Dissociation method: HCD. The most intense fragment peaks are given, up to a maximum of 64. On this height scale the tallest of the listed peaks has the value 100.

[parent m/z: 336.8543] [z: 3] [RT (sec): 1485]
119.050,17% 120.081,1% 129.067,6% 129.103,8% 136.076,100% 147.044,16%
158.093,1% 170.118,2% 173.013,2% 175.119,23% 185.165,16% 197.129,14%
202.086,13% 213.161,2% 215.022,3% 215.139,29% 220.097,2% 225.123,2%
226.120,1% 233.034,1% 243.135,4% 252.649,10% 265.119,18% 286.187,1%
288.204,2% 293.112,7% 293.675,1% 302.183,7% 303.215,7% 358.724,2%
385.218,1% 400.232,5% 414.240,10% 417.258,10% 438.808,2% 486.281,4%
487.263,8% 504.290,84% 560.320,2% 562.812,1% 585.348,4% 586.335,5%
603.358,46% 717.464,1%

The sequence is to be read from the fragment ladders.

The precursor m/z of 336.8543 at charge 3+ translates to a neutral mass of 1007.541 Da.

y-ion ladder, read starting at the C-terminus, from H2O plus a proton (19.018):
y1 175.119: +156.101 = R
y2 303.215: +128.096 = K
y3 417.258: +114.043 = N
y4 504.290: +87.032 = S
y5 603.358: +99.068 = V
Subtracting the last y ion from MH+: 405.19 = unidentified residues

From these steps alone: [gap 405.19]VSNKR.

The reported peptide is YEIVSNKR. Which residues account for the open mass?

405.19 = YEI (calculated 405.190)
The peptide's calculated mass is 1007.540 Da.

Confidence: 99%
Peak labels:
175.119: y1
303.215: y2
417.258: y3
504.290: y4
252.649: y4^2
603.358: y5
302.183: y5^2
358.724: y6^2
293.112: b2
158.093: y1-NH3
286.187: y2-NH3
400.232: y3-NH3
486.281: y4-H2O
585.348: y5-H2O
586.335: y5-NH3
414.240: y7-H2O^2
265.119: a2
185.165: internal IV-CO
213.161: internal IV
215.139: internal EI-CO
225.123: internal EI-H2O
243.135: internal EI
136.076: Y immonium